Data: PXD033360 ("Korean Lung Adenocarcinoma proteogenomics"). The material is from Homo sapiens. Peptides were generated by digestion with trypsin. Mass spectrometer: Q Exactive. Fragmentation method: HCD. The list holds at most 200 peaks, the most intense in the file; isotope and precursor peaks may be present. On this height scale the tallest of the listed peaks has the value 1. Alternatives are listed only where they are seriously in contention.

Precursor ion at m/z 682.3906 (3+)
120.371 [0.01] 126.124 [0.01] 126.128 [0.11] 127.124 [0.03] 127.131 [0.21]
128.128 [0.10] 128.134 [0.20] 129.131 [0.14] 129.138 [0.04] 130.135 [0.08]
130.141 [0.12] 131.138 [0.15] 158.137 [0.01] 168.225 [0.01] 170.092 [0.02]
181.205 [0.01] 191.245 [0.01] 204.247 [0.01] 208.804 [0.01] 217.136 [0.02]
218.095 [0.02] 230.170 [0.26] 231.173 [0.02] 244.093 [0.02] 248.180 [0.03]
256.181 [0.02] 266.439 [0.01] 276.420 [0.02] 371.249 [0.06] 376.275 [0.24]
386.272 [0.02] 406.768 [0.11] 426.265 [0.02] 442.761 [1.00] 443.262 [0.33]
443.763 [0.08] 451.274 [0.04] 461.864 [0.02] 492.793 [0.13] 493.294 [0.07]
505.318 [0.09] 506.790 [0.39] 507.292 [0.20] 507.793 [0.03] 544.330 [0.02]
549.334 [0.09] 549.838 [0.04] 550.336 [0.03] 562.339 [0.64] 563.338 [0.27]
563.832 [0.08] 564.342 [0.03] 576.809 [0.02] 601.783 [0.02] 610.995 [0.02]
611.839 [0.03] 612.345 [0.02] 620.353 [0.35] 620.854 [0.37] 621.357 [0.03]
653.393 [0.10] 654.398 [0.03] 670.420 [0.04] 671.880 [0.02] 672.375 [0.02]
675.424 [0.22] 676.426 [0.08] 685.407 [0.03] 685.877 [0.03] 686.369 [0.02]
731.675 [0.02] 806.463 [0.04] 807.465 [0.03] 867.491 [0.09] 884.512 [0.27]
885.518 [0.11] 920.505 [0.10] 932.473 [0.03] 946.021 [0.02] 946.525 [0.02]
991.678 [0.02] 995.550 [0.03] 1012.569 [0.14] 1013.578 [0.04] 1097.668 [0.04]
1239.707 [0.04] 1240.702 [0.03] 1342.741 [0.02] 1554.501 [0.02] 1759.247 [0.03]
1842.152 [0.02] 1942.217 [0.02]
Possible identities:
- (+229.16)-RGLNVDQLNMLGEK(+229.16) (99%)
Bonds covered: 10 of 13
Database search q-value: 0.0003
Protein's organism: Homo sapiens
Measured neutral mass: 2044.150 Da
Stretches of unproven order: G2-N4, V5-D6
Annotated peaks: 126.12: reporter ion; 126.13: reporter ion; 127.12: reporter ion; 127.13: reporter ion; 128.13: reporter ion; 128.13: reporter ion; 129.13: reporter ion; 129.14: reporter ion; 130.14: reporter ion; 130.14: reporter ion; 131.14: reporter ion; 230.17: whole tag; 231.17: whole tag isotope; 244.09: DQ internal; 376.28: y1; 386.27: b1; 426.27: b2-NH3; 442.76: b6^2; 443.26: b6^2 isotope; 443.76: b6^2 2nd isotope; 505.32: y2; 506.79: b7^2; 507.29: b7^2 isotope; 507.79: b7^2 2nd isotope; 544.33: y3-H2O; 562.34: y3; 563.34: y3 isotope; 564.34: y3 2nd isotope; 611.84: b9-NH3^2; 612.35: b9-NH3^2 isotope; 620.35: b9^2; 620.85: b9^2 isotope; 621.36: b9^2 2nd isotope; 653.39: b4-NH3; 654.40: b4-NH3 isotope; 670.42: b4; 675.42: y4; 676.43: y4 isotope; 685.88: b10^2; 806.46: y5; 807.47: y5 isotope; 867.49: b6-NH3; 884.51: b6; 885.52: b6 isotope; 920.51: y6; 995.55: b7-NH3; 1012.57: b7; 1013.58: b7 isotope; 1239.71: b9; 1240.70: b9 isotope